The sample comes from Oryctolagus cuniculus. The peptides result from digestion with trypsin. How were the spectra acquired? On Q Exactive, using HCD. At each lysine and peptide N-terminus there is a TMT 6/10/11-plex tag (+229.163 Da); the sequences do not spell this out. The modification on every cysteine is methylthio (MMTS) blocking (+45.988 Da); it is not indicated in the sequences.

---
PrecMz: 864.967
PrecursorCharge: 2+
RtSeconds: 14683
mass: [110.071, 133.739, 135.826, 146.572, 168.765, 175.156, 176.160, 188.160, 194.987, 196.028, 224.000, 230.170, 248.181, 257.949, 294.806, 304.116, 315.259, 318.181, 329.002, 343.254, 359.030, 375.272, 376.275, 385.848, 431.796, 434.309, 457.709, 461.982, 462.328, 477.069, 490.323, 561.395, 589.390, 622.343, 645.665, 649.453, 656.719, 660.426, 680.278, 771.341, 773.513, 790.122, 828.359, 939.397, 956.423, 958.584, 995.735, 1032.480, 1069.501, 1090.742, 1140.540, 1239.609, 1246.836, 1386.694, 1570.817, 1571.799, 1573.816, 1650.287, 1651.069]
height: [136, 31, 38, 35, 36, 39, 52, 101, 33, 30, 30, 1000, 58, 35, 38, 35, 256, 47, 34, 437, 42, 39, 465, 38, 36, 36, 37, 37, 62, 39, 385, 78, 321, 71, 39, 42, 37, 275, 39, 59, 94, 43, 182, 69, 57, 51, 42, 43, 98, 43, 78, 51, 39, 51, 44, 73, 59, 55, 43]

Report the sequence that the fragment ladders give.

The precursor at m/z 864.967, charge 2+, has a neutral mass of 1727.919 Da.

y series (read from the C-terminus; start 19.018, water plus a proton):
y1 376.275: +357.257 = K(+229.16)
y3 622.343: +246.068 = a gap (could be C(+45.99) + P, or D + M, in either order)
y4 771.341: +148.998 = C(+45.99)
y5 828.359: +57.018 = G
y6 956.423: +128.064 = Q
y7 1069.501: +113.078 = L/I
y8 1140.540: +71.039 = A
y9 1239.609: +99.069 = V
What remains between the final y ion and the whole peptide (MH+)? 489.32 = a gap (could be F + L/I, after taking off the terminal +229.16, in either order)

b ladder as read from the N-terminus, with a proton (1.007) as the base:
b1 343.254: +342.247 = L/I with the terminal +229.16
b2 490.323: +147.069 = F
b3 589.390: +99.067 = V
b4 660.426: +71.036 = A
b5 773.513: +113.087 = L/I
b7 958.584: +185.071 = a gap (could be A + N, or G + Q, in either order)

Combined: LFVALQGC<246.068>K. These steps give only the mass of each gap. L is written for L/I.

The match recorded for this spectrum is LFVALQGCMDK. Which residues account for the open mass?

246.068 Da is MD, whose residues add up to 246.067.
Total: 1727.918 Da calculated, 1727.919 Da from the precursor.

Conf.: 0.99
Identified fragments:
intact tag	230.170
a1	315.259
internal-FVA	318.181
b1	343.254
y1	376.275
a2	462.328
b2	490.323
a3	561.395
b3	589.390
y3	622.343
b4	660.426
y4	771.341
b5	773.513
y5	828.359
y6-NH3	939.397
y6	956.423
b7	958.584
y7	1069.501
y8	1140.540
y9	1239.609